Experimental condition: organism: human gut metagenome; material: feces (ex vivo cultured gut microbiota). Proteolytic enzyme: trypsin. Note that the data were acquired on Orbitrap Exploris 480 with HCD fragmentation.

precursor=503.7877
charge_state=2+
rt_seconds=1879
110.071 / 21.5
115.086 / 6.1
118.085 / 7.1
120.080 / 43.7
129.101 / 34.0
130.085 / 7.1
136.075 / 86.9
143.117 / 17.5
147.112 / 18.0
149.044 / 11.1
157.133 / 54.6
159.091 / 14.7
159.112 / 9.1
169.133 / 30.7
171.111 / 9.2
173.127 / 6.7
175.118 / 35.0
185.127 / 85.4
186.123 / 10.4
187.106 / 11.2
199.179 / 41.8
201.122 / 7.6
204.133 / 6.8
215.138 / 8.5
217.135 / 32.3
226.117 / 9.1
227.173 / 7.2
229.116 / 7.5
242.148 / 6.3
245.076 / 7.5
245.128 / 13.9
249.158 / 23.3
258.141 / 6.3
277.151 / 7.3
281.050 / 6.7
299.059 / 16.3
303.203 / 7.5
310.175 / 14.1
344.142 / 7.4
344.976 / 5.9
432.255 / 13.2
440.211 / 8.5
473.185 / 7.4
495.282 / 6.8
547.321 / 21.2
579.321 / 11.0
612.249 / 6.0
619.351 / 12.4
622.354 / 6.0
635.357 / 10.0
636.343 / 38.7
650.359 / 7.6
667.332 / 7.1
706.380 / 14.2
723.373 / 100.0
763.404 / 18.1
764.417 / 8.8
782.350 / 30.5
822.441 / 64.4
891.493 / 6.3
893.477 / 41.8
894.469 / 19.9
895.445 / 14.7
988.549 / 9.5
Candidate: IAVSGFGSIR
Probability: 99%
Alternative assignments: n/a
Chemical formula: C45H75N13O13
Theoretical neutral mass: 1005.5607 Da
Matched intensity: 40%
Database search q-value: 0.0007
Stretches of unproven order: G7-I9
Peaks accounted for:
120.080 Imm-F
157.133 a2+
175.118 y1+
185.127 b2+
258.141 int. AVS
432.255 y4+
579.321 y5+
636.343 y6+
723.373 y7+
822.441 y8+
893.477 y9+